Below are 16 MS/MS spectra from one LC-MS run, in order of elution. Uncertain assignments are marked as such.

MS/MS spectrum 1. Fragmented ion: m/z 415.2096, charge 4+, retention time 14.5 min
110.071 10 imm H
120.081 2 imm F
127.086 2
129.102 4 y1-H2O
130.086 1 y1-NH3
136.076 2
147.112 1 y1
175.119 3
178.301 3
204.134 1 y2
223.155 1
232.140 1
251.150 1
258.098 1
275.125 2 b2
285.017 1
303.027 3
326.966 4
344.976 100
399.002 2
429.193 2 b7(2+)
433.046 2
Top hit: HHFNSPHIIQNEGK
Match probability: 90%
Alternatives: none
Formula: C73H108N24O21; Matched intensity: 16%; Protein match: Peroxinectin (O3P69_008672, A0AAW0SLS0); Neutral mass: 1656.809 Da

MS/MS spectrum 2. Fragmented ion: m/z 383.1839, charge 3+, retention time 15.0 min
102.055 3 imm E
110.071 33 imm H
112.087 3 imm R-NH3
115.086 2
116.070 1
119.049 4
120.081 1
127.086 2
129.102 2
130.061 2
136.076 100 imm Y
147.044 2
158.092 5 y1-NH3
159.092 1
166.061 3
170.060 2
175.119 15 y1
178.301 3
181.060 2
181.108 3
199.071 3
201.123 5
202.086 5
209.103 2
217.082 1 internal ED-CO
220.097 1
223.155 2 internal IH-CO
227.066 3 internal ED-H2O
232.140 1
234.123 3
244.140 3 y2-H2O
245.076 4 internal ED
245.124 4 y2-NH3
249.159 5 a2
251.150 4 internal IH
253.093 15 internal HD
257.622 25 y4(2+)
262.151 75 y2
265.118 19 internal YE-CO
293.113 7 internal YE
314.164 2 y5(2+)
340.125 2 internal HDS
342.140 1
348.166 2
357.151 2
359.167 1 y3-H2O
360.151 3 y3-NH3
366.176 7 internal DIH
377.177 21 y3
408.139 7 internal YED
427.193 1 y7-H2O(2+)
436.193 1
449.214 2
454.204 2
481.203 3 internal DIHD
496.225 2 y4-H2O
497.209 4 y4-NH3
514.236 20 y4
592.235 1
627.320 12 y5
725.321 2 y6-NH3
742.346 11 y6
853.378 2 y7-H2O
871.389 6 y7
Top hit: IYEDIHDSR
Match probability: 99%
Alternatives: none
Formula: C49H74N14O18; Matched intensity: 87%; Protein match: Tyrosinase copper-binding domain-containing protein (O3P69_015327, A0AAW0T520); Neutral mass: 1146.530 Da

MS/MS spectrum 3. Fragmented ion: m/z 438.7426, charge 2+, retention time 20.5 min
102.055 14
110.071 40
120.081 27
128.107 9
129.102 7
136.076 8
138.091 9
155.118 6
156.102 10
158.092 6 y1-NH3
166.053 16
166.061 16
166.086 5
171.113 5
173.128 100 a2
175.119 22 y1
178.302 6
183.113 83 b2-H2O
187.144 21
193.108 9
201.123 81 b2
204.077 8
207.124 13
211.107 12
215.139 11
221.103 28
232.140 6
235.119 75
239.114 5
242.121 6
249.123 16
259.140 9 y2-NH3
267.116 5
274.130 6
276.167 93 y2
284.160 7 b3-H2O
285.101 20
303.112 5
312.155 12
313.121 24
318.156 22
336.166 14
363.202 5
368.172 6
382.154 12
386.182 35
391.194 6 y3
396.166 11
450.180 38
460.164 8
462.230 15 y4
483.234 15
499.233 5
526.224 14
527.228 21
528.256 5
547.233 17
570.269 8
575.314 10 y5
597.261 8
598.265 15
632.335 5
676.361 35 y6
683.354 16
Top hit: SITLADTR
Match probability: 99%
Alternatives: none
Formula: C36H65N11O14; Matched intensity: 39%; Protein match: Enoyl-CoA hydratase domain-containing protein 3, mitochondrial (O3P69_009020, A0AAW0TSU6); Neutral mass: 875.471 Da

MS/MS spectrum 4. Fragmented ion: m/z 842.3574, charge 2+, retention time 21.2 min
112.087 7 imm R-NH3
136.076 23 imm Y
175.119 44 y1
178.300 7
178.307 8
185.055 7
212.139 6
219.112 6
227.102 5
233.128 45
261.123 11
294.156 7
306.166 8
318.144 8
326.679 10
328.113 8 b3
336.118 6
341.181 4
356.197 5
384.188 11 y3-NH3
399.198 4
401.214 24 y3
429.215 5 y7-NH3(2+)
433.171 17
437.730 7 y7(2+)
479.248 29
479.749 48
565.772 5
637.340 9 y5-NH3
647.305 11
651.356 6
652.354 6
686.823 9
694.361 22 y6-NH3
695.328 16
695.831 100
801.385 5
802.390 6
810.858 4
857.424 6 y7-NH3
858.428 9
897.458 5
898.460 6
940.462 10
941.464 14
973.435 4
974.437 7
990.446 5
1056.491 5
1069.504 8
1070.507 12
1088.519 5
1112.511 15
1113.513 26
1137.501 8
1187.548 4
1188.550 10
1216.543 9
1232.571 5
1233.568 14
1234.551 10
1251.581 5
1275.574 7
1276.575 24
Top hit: DDPYGDM(+15.99)YGPRPER
Match probability: 90%
Alternatives: none
Formula: C71H102N20O26S; Matched intensity: 21%; Protein match: RRM domain-containing protein (O3P69_016372, A0AAW0TDX0); Neutral mass: 1682.700 Da

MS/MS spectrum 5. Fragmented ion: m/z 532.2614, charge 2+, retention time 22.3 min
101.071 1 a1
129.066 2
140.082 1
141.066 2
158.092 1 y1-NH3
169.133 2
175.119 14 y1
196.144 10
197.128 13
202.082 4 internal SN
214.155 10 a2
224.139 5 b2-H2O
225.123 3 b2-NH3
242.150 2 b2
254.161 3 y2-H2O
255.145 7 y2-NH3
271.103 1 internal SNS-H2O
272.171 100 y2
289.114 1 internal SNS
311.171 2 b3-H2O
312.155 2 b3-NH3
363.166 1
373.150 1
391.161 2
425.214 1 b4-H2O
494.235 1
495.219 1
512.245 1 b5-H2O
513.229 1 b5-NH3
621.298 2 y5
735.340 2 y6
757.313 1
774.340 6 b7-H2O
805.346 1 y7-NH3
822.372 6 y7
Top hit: QLSNSFDPR
Match probability: 99%
Alternatives: none
Formula: C45H70N14O16; Matched intensity: 82%; Neutral mass: 1062.508 Da

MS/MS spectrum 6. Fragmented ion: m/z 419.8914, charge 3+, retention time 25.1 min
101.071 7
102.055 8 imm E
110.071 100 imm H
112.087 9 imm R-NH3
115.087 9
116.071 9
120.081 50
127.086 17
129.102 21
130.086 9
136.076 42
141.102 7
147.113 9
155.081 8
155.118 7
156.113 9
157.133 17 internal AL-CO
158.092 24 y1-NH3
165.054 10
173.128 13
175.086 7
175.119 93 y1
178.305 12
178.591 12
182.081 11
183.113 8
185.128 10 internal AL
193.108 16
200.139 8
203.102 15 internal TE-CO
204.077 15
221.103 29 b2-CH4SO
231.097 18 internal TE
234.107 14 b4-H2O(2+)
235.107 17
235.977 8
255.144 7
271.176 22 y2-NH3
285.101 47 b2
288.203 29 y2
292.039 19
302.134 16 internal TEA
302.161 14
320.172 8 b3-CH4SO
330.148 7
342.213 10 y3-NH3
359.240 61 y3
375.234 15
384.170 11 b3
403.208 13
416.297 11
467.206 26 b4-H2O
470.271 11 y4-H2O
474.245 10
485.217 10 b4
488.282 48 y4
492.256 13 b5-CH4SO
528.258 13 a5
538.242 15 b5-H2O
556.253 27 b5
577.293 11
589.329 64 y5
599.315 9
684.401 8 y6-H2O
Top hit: HM(+15.99)VTALTEALR
Match probability: 99%
Alternatives: none
Formula: C53H92N16O17S; Matched intensity: 63%; Neutral mass: 1256.652 Da

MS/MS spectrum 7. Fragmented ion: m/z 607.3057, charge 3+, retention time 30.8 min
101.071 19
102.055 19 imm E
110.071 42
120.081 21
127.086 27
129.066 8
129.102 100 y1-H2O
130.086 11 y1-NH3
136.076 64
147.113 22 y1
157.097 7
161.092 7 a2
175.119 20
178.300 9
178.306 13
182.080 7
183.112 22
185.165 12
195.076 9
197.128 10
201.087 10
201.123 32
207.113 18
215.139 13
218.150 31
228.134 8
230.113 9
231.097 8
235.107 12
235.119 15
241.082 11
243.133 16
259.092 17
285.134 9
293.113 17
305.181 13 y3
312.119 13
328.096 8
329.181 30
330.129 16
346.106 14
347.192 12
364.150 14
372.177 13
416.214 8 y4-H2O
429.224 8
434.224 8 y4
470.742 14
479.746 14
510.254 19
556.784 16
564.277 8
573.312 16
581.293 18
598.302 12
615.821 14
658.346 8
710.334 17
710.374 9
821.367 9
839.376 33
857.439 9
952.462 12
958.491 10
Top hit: TSTGVEITAGGNNALETGK
Match probability: 60%
Alternatives: none
Neutral mass: 1818.895 Da

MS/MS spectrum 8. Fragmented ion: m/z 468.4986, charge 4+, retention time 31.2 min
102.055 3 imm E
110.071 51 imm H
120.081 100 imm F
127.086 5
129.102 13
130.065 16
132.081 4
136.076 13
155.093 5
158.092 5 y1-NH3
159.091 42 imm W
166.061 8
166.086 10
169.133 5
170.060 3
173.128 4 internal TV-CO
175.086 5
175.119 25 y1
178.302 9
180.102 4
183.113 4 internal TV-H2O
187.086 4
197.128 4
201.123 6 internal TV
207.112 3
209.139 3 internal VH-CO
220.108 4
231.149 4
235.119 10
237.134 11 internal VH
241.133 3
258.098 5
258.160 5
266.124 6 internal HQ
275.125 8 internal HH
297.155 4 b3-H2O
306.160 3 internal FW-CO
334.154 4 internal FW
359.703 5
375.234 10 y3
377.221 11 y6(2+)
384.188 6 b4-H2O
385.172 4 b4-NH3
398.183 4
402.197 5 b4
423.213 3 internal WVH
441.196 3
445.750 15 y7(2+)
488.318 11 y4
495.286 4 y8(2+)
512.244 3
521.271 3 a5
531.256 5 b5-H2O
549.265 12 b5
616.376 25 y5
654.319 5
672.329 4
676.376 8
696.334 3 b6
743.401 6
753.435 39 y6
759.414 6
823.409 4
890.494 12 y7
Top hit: KGESFFWVHHQLTVR
Match probability: 99%
Alternatives: none
Formula: C88H127N25O21; Matched intensity: 70%; Neutral mass: 1869.965 Da

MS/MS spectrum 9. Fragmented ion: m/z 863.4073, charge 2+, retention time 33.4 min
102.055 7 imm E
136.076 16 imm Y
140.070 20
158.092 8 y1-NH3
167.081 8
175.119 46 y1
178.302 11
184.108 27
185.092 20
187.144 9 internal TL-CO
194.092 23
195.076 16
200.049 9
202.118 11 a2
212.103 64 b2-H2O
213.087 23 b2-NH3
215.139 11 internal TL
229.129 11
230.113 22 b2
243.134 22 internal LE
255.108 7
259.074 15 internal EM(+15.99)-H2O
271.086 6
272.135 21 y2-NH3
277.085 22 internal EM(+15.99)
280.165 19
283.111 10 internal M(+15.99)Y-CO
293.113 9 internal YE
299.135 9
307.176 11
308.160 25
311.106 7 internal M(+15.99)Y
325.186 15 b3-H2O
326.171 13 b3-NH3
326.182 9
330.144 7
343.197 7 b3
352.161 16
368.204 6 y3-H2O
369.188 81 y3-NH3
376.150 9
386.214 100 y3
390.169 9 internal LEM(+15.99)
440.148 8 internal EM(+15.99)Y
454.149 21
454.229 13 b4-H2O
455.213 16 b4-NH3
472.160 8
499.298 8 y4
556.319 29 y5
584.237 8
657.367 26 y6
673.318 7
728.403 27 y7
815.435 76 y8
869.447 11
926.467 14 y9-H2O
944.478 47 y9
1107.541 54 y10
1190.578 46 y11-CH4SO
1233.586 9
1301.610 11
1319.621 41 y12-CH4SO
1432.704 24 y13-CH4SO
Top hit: QTLEM(+15.99)YESATGIPNR
Match probability: 99%
Alternatives: none
Formula: C72H116N20O27S; Matched intensity: 74%; Neutral mass: 1724.800 Da

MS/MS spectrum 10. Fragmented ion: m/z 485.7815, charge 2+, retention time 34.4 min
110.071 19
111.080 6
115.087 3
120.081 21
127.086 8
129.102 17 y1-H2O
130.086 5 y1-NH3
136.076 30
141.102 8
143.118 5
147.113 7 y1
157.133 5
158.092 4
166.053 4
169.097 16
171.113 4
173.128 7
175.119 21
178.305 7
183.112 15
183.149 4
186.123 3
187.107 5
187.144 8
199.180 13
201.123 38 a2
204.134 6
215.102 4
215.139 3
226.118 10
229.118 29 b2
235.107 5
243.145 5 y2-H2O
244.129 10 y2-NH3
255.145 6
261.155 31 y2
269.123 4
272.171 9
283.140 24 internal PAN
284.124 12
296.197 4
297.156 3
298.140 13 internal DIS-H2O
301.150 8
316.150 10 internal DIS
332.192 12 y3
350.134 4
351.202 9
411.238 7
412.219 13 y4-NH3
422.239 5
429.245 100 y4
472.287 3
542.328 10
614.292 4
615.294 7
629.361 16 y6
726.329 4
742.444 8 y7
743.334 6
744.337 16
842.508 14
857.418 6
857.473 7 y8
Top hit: IDISLPANK
Match probability: 99%
Alternatives: none
Formula: C43H75N11O14; Matched intensity: 47%; Protein match: Persulfide dioxygenase ETHE1, mitochondrial (O3P69_005751, A0AAW0UA82); Neutral mass: 969.548 Da

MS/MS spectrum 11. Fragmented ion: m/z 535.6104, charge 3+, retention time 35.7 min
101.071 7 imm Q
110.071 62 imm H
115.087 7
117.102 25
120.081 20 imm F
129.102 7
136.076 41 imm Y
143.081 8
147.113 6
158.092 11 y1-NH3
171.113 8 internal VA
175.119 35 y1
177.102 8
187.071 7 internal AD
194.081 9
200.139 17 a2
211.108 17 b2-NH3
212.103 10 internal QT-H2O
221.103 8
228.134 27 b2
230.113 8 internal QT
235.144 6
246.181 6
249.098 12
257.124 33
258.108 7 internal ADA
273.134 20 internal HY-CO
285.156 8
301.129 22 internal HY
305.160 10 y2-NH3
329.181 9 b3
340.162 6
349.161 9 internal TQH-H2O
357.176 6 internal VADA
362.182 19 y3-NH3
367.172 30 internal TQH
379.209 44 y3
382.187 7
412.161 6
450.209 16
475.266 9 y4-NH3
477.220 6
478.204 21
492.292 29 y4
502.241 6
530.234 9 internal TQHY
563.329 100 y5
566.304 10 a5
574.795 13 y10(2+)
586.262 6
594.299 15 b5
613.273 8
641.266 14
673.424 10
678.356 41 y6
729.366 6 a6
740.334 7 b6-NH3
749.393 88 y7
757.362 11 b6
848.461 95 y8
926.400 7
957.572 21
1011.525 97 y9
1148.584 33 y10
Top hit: VQTQHYVADALGFR
Match probability: 99%
Alternatives: none
Formula: C72H109N21O21; Matched intensity: 78%; Neutral mass: 1603.809 Da

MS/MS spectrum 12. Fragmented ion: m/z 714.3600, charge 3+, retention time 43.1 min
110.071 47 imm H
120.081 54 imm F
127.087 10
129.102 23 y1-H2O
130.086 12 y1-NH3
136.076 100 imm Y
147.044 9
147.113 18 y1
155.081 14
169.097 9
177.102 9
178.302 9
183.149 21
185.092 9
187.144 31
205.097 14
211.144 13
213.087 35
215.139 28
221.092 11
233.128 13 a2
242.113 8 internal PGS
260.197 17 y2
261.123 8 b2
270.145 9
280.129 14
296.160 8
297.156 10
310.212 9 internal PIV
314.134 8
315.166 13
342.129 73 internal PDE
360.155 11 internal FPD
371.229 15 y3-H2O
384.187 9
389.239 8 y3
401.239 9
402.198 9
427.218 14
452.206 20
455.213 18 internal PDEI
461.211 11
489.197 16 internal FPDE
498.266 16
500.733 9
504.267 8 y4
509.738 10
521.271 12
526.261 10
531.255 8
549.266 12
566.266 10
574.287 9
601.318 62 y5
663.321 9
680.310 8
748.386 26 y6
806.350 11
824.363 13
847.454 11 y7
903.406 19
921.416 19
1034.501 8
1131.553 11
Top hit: YPGSGGGIHGGGSPIVFPDEIK
Match probability: 90%
Alternatives: none
Formula: C97H145N25O30; Matched intensity: 50%; Protein match: C-type lectin domain-containing protein (O3P69_014646, A0AAW0TXA8); Neutral mass: 2140.058 Da

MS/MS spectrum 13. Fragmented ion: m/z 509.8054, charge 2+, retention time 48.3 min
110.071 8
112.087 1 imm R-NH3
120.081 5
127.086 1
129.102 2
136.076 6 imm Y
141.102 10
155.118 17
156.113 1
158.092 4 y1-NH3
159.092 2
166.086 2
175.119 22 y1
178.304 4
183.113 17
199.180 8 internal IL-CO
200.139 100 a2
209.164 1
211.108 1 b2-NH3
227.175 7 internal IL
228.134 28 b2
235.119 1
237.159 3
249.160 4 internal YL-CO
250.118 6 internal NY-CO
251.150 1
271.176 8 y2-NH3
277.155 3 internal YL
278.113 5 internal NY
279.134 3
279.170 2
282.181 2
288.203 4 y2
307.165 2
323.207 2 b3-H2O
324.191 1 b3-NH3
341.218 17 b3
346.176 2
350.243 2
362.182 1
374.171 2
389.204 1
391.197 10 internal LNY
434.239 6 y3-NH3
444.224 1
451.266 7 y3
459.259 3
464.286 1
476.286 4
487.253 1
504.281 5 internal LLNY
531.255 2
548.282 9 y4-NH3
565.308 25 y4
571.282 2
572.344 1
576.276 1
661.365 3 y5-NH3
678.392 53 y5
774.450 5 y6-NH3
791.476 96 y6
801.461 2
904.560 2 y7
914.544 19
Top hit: NILLNYLR
Match probability: 99%
Alternatives: none
Formula: C47H79N13O12; Matched intensity: 77%; Protein match: CLIC N-terminal domain-containing protein (O3P69_008440, A0AAW0SLK4); Neutral mass: 1017.596 Da

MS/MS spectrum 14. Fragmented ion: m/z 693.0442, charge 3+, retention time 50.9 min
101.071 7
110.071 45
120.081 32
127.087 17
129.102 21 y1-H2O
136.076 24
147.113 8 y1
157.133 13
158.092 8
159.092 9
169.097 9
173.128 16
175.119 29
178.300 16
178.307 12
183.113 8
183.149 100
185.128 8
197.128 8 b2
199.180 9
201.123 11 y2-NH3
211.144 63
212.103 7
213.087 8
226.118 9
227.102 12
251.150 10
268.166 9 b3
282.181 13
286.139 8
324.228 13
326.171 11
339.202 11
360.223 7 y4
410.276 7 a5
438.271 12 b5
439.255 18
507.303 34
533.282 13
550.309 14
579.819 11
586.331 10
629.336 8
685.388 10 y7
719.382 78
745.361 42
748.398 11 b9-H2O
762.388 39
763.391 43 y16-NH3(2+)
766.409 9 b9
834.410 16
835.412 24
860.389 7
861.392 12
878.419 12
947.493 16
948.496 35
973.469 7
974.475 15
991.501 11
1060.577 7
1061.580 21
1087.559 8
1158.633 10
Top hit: VPAGLPGSSPILSDTPEVAAAK
Match probability: 90%
Alternatives: none
Formula: C92H153N23O31; Matched intensity: 14%; Protein match: Calcified cuticle protein CP19.0 (O3P69_013841, A0AAW0SQU2); Neutral mass: 2076.111 Da

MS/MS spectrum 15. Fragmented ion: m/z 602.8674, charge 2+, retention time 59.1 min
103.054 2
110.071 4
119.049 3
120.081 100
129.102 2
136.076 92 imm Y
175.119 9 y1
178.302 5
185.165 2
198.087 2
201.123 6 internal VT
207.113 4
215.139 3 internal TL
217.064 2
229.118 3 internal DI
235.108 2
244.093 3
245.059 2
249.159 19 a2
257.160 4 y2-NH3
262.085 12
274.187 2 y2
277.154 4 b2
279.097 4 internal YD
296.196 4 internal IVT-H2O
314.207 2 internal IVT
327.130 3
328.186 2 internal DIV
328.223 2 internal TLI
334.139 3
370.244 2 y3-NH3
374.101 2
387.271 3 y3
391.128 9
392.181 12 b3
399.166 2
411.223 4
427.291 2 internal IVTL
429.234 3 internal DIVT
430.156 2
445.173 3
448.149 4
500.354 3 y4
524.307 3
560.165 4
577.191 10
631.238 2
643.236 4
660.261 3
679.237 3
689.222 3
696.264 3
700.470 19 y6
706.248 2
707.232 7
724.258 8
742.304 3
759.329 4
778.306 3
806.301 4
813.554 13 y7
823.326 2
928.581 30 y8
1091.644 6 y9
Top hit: LYDIVTLIVR
Match probability: 99%
Alternatives: none
Formula: C57H97N13O15; Matched intensity: 51%; Protein match: Basement membrane-specific heparan sulfate proteoglycan core protein (O3P69_003490, A0AAW0UMJ9); Neutral mass: 1203.720 Da

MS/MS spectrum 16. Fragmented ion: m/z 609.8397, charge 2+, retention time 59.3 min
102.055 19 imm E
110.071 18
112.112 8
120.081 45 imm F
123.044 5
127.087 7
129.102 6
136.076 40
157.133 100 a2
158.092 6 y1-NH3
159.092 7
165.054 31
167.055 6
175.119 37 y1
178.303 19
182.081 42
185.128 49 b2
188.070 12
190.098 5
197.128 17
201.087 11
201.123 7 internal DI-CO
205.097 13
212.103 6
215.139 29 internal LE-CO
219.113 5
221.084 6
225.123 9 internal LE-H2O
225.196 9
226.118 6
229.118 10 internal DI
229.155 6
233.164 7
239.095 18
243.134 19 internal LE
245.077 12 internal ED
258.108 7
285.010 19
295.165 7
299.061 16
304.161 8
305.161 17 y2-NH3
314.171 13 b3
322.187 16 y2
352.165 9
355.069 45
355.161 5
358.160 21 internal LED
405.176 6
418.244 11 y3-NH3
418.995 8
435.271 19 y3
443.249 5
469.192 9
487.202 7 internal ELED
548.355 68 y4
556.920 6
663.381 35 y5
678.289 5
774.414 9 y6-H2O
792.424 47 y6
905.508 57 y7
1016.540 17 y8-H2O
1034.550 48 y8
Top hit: ALELEDILFR
Match probability: 99%
Alternatives: none
Formula: C56H91N13O17; Matched intensity: 61%; Protein match: Venom dipeptidyl peptidase 4 (O3P69_001205, A0AAW0UPG6); Neutral mass: 1217.665 Da

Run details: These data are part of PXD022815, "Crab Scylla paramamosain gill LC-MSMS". The specimen is from Scylla paramamosain. Gill proteins extracted with 8 M urea and sonication, cleaned up, separated by SDS-PAGE in five fractions, in-gel trypsin digestion, fractions pooled; C18 nanoLC with 194 min gradient on Orbitrap Fusion Lumos, DDA HCD; MaxQuant LFQ. Proteolysis: trypsin. Measured on Orbitrap Fusion Lumos (HCD).